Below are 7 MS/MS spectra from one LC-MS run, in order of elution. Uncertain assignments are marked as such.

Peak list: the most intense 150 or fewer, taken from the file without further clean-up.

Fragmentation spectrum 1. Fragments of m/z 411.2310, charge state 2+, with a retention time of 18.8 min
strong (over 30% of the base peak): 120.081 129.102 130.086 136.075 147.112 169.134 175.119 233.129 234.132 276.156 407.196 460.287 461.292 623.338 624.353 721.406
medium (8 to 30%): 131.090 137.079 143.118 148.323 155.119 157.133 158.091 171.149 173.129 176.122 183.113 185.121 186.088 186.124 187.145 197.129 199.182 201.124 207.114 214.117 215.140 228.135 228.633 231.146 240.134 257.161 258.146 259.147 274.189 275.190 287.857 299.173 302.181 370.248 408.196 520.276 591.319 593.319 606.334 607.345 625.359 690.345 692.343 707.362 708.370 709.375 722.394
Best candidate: LNALMEK at M+3
Reliability: 98%
Identified fragments: 129.102 y1-H2O, 130.086 y1-NH3, 131.090 y1-NH3 M+1, 147.112 y1, 228.135 b2, 258.146 y2-H2O, 276.156 y2, 299.173 b3, 407.196 y3, 408.196 y3 M+1, 520.276 y4, 591.319 y5

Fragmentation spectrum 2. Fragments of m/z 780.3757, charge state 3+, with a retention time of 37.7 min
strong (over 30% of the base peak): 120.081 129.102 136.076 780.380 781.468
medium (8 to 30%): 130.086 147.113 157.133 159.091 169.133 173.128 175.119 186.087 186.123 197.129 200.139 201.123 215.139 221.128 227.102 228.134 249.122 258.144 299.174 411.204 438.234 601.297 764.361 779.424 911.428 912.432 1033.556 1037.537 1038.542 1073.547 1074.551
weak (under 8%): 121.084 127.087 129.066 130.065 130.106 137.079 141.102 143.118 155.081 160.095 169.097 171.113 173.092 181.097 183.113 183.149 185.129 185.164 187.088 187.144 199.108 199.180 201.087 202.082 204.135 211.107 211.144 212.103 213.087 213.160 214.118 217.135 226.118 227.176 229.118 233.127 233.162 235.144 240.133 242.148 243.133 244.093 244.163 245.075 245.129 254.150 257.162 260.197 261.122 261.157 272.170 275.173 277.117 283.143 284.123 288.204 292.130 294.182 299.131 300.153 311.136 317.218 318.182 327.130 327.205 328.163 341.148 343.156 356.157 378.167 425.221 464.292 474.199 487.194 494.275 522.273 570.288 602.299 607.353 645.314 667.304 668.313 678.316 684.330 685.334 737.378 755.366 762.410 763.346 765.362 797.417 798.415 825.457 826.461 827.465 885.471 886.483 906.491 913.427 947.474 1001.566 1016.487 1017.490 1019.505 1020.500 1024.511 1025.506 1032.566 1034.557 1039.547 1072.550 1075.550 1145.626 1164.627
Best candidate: INVENNLADENSIFYYYQK at M+2
Reliability: 98%
Identified fragments: 120.081 imm(F), 121.084 imm(F) M+1, 129.102 y1-H2O, 130.086 y1-NH3, 130.106 y1-H2O M+1, 136.076 imm(Y), 137.079 imm(Y) M+1, 147.113 y1, 200.139 a2, 211.107 b2-NH3, 228.134 b2, 257.162 y2-H2O, 258.144 y2-NH3, 275.173 y2, 300.153 internal-LAD, 327.205 b3, 438.234 y3, 474.199 internal-FYY, 570.288 b5, 601.297 y4, 602.299 y4 M+1, 667.304 b6-NH3, 668.313 b6-NH3 M+1, 684.330 b6, 685.334 b6 M+1, 764.361 y5, 765.362 y5 M+1, 797.417 b7, 798.415 b7 M+1, 911.428 y6, 912.432 y6 M+1, 913.427 y6 M+2, 1024.511 y7, 1025.506 y7 M+1

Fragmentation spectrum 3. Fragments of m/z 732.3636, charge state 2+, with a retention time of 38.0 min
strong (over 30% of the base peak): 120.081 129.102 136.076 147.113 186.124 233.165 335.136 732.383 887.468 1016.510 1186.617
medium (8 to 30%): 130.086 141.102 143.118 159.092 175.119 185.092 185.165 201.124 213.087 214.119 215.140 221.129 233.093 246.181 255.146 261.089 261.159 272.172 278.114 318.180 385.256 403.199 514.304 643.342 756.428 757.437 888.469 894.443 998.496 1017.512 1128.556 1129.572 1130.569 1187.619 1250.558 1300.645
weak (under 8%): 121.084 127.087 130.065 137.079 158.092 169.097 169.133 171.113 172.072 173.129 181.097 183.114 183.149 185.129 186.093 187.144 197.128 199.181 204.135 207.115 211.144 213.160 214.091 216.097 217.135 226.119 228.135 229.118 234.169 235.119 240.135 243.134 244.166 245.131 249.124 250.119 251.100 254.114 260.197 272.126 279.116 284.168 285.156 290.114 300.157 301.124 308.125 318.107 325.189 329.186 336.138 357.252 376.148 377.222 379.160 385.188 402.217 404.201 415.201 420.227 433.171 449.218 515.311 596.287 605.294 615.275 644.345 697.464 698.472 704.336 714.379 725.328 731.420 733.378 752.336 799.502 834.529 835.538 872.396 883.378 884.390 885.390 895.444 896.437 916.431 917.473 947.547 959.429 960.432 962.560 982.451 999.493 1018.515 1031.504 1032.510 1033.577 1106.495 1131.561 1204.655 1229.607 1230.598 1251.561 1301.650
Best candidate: unassigned

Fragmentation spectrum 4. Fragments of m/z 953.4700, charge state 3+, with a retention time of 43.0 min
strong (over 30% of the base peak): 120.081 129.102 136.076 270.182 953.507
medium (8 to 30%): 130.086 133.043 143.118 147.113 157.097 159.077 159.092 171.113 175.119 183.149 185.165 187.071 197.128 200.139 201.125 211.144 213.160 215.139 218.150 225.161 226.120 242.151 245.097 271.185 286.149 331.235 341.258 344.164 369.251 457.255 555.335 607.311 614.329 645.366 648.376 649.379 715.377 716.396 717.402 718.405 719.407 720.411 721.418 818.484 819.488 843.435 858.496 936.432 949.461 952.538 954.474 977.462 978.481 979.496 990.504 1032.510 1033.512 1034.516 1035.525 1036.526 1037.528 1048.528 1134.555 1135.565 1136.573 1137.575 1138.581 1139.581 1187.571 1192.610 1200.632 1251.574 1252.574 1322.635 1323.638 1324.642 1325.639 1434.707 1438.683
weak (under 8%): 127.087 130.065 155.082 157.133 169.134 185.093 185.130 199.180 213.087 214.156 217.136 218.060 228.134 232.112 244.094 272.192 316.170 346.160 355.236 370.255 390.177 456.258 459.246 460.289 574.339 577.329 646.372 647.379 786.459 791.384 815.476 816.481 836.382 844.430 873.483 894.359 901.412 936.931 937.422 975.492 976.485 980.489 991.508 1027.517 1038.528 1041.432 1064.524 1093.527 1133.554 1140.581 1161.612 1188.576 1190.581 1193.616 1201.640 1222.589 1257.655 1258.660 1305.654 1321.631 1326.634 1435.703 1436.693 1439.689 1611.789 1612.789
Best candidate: GVIVWDDPMNLNGLGETGC[Carbamidomethyl]IAANEIAK at M+1
Reliability: 85%
Other possibilities: anything else (15%)
Identified fragments: 129.102 a2, 130.086 y1-NH3, 133.043 imm(C(cam)), 147.113 y1, 157.097 b2, 159.092 imm(W), 200.139 y2-H2O, 201.125 y2-NH3, 218.150 y2, 228.134 internal-GLG, 270.182 b3, 271.185 b3 M+1, 331.235 y3, 341.258 a4, 369.251 b4, 370.255 b4 M+1, 555.335 b5, 645.366 y6, 646.372 y6 M+1, 647.379 y6 M+2, 716.396 y7, 717.402 y7 M+1, 718.405 y7 M+2, 1222.589 b11-H2O

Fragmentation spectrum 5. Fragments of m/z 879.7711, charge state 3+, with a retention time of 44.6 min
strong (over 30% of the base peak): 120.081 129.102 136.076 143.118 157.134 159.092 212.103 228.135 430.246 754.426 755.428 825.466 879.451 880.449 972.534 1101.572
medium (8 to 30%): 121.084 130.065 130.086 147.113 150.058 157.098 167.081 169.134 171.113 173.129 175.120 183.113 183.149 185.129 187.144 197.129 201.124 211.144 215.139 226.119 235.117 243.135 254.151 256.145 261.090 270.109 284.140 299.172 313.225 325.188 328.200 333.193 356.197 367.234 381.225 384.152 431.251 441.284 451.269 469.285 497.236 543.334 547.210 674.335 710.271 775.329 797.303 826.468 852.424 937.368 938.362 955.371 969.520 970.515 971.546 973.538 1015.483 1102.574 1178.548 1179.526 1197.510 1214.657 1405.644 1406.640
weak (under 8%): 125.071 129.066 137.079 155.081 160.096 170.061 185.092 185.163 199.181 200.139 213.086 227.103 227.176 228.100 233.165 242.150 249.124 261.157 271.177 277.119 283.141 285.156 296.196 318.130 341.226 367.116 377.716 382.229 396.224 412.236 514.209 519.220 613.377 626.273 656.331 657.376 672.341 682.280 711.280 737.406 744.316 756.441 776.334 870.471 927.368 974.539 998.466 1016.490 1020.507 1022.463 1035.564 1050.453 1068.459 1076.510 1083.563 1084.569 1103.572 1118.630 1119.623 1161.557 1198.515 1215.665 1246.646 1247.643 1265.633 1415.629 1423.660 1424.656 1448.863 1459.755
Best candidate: GIGVGAPN[Deamidated]GNYYTGTIEFAPNLPWK
Reliability: 70%
Other possibilities: GIGVGAPNGN[Deamidated]YYTGTIEFAPNLPWK (20%)
Identified fragments (top candidate): 120.081 imm(F), 121.084 imm(F) M+1, 129.066 internal-GA, 129.102 y1-H2O, 130.086 y1-NH3, 136.076 imm(Y), 137.079 imm(Y) M+1, 143.118 a2, 147.113 y1, 157.098 internal-GV, 159.092 imm(W), 160.096 imm(W) M+1, 171.113 b2, 183.149 internal-LP-CO, 185.092 internal-PN[Deamidated]-CO, 187.144 internal-TI-CO, 197.129 internal-TI-H2O, 200.139 a3, 211.144 internal-LP, 212.103 internal-PN, 213.086 internal-PN[Deamidated], 215.139 internal-TI, 226.119 internal-GAP, 228.135 b3, 243.135 internal-IE, 249.124 internal-EF-CO, 256.145 internal-PW-CO, 270.109 internal-PN[Deamidated]G, 277.119 internal-EF, 283.141 internal-APN, 284.140 internal-PW, 285.156 internal-GVGA, 325.188 internal-PNL, 333.193 y2, 377.716 y6^2, 384.152 internal-PN[Deamidated]GN, 396.224 internal-APNL, 412.236 y3-H2O, 430.246 y3, 431.251 y3 M+1, 543.334 y4, 657.376 y5, 737.406 y6-NH3, 754.426 y6, 755.428 y6 M+1, 825.466 y7, 826.468 y7 M+1, 972.534 y8, 973.538 y8 M+1, 974.539 y8 M+2, 1083.563 y9-H2O, 1084.569 y9-H2O M+1, 1101.572 y9, 1102.574 y9 M+1, 1103.572 y9 M+2, 1214.657 y10, 1215.665 y10 M+1, 1405.644 b15-H2O, 1406.640 b15-H2O M+1, 1423.660 b15, 1424.656 b15 M+1

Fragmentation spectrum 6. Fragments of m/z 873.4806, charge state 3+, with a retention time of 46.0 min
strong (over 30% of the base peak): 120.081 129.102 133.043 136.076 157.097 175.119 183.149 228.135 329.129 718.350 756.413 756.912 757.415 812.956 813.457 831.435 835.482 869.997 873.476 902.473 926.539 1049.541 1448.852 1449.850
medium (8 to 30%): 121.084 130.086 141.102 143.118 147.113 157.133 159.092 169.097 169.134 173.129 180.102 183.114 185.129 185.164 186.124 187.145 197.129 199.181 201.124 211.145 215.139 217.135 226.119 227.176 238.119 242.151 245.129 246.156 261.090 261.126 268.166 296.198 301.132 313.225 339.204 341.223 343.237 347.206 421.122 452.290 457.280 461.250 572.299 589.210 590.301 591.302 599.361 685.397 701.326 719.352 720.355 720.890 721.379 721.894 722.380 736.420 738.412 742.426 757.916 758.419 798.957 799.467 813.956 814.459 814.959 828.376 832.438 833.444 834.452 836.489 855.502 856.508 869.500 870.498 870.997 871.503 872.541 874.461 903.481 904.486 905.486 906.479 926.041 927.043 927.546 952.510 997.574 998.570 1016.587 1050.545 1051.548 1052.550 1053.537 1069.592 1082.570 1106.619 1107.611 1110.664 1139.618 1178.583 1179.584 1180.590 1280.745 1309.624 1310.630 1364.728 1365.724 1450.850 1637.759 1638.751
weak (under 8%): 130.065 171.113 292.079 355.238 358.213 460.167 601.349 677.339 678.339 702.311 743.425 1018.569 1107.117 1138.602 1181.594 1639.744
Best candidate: VGALLM[Oxidation]IDMAHPAGLIAAGLLDNPVK at M+2
Reliability: 95%
Identified fragments: 129.102 a2, 130.086 y1-NH3, 147.113 y1, 157.097 b2, 226.119 internal-PAG, 228.135 b3, 242.151 internal-GAL, 313.225 a4, 339.204 internal-PAGL, 341.223 b4, 343.237 y3, 355.238 internal-GALL, 452.290 internal-PAGLI, 457.280 y4, 572.299 y5, 601.349 b6, 685.397 y6, 855.502 y8, 856.508 y8 M+1, 926.539 y9, 927.546 y9 M+1, 997.574 y10, 998.570 y10 M+1, 1106.619 y22-CH4SO^2, 1107.117 y22-CH4SO^2 M+1, 1107.611 y22-CH4SO^2 M+2, 1110.664 y11, 1138.602 y22^2, 1280.745 y13, 1448.852 y15, 1449.850 y15 M+1, 1450.850 y15 M+2

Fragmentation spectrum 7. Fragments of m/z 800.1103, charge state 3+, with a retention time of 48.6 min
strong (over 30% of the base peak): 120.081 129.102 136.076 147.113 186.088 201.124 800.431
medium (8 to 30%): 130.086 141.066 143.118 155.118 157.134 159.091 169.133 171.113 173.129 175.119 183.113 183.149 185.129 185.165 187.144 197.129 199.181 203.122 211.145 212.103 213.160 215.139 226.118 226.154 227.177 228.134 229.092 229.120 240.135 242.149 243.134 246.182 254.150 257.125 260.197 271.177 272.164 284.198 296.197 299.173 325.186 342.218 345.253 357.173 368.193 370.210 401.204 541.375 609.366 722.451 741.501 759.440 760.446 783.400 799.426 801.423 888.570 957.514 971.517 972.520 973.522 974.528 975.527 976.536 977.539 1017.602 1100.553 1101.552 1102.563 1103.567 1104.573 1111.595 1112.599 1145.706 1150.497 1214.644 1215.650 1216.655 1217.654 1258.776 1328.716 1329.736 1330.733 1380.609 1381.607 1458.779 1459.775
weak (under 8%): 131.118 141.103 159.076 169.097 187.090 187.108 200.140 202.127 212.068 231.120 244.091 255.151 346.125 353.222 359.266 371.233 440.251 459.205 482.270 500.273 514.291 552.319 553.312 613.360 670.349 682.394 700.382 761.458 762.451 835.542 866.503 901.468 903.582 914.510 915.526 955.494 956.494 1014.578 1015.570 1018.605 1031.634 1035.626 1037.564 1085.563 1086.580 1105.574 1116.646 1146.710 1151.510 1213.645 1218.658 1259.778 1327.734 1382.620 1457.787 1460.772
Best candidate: GGALASLVGTLELLEPDERDLVK at M+3
Reliability: 90%
Identified fragments: 129.102 y1-H2O, 130.086 y1-NH3, 147.113 y1, 186.088 b3, 187.090 b3 M+1, 246.182 y2, 271.177 a4, 299.173 b4, 359.266 y3, 370.210 b5, 552.319 b7-H2O, 759.440 y6, 760.446 y6 M+1, 971.517 y8, 972.520 y8 M+1, 973.522 y8 M+2, 974.528 y8 M+3, 1100.553 y9, 1101.552 y9 M+1, 1102.563 y9 M+2, 1103.567 y9 M+3, 1213.645 y10, 1214.644 y10 M+1, 1215.650 y10 M+2, 1216.655 y10 M+3

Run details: The proteins had been digested by trypsin. Instrument: Q Exactive HF (fragmentation by HCD).